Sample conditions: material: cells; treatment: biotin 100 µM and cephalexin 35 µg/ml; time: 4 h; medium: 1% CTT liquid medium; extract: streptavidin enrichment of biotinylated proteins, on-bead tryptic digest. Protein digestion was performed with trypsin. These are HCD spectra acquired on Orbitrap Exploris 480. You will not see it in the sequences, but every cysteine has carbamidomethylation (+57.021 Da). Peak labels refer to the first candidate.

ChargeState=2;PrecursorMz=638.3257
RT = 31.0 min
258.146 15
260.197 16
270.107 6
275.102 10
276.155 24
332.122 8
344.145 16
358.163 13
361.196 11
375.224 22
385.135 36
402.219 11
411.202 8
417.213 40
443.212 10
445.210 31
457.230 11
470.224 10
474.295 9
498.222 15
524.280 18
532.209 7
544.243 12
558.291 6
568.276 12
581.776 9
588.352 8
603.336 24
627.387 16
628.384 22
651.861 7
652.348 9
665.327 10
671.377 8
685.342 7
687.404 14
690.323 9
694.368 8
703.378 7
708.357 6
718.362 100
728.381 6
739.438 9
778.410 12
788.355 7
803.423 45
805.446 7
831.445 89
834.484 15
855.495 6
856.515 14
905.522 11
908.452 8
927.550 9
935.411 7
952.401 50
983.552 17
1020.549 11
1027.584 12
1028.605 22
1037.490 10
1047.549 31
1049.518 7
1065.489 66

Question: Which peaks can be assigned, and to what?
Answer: 276.155 [y2 +EK] | 375.224 [y3 +V] | 474.295 [y4 +V] | 603.336 [y5 +E] | 718.362 [y6 +D] | 831.445 [y7 +I] | 275.102 [b2 +[-17.0265]-QY] | 332.122 [b3 +G] | 445.210 [b4 +L] | 558.291 [b5 +I] | 258.146 [y2-H2O] | 983.552 [y9-H2O] | 417.213 [a4] | 344.145 [int DEV] | 358.163 [int IDE] | 443.212 [int DEVV] | 457.230 [int IDEV]

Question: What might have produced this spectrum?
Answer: [-17.0265]-QYGLIDEVVEK
Estimated probability: 0.99

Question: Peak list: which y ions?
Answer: y2, y3, y4, y5, y6 and y7.